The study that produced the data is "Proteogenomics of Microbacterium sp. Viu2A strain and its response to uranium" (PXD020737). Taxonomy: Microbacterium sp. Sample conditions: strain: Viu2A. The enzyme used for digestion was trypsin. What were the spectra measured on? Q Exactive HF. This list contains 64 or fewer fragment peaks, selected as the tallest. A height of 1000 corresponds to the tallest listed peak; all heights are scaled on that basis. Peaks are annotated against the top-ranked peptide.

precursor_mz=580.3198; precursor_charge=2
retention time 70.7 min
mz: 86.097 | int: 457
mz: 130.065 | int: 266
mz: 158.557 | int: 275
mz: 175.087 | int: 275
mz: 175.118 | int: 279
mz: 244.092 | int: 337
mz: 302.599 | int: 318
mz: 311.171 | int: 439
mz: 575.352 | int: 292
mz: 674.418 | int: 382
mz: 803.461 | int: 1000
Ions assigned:
175.118 → y1 +R
575.352 → y5
674.418 → y6 +V
803.461 → y7 +E
244.092 → b3 +ADG
86.097 → Imm-L/I
Peptide call: ADGIEVTSLVR 0.99
PTMs: none; Mass error: +0.5 ppm; Intensity explained: 64%; Bond coverage: 5 of 10; Precursor neutral mass: 1158.625 Da; Residues the ladder does not order: A1-G3, T7-V10